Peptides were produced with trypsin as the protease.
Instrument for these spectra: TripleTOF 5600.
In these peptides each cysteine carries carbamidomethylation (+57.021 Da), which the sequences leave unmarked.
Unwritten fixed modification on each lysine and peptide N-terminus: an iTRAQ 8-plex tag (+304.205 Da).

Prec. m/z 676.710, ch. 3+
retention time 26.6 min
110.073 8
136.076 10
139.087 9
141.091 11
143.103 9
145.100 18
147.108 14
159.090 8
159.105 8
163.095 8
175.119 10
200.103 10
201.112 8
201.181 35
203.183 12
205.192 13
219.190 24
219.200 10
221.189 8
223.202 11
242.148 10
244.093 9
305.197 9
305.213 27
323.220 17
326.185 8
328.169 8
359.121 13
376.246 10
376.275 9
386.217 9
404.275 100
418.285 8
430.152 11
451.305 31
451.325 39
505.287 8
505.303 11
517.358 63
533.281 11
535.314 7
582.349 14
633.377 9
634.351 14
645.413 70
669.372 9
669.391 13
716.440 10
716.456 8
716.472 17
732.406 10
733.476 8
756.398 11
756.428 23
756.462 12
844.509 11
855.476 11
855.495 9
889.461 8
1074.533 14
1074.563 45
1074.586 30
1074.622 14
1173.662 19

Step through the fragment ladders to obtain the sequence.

The precursor at m/z 676.710 with charge 3+ has a neutral mass of 2027.108 Da.

y series from the C-terminal end, starting value H2O + H+ (19.018):
y1 451.325: +432.307 = K(+304.21)
y2 582.349: +131.024 = M
y3 669.391: +87.042 = S
y4 756.428: +87.037 = S
y5 855.495: +99.067 = V
MH+ exceeds the last y ion by 1172.62, corresponding to residues not identified by this step

Starting from a proton (1.007), the b series reads from the N-terminus:
b1 404.275: +403.268 = V with the terminal +304.21
b2 517.358: +113.083 = L/I
b3 645.413: +128.055 = Q
b4 716.456: +71.043 = A
b5 844.509: +128.053 = Q
b7 1074.563: +230.054 = tentatively D + D

Joining the ladders at b 1074.563 and y 855.495: 99.06 = V

Partial sequence: VLQAQ[230.054 Da]VVSSMK. L = Leu or Ile.

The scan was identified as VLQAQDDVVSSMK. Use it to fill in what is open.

Gap 230.054 -> DD (230.054)
Calculated mass 2027.118 Da; observed 2027.108 Da.

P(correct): 99%
Identified fragments:
200.103 → internal-QA
242.148 → internal-LQ
244.093 → internal-QD
305.213 → tag ion
404.275 → b1
430.152 → internal-AQDD
451.325 → y1
517.358 → b2
582.349 → y2
645.413 → b3
669.391 → y3
716.456 → b4
756.398 → y11++
756.428 → y4
844.509 → b5
855.495 → y5
1074.563 → b7
1173.662 → b8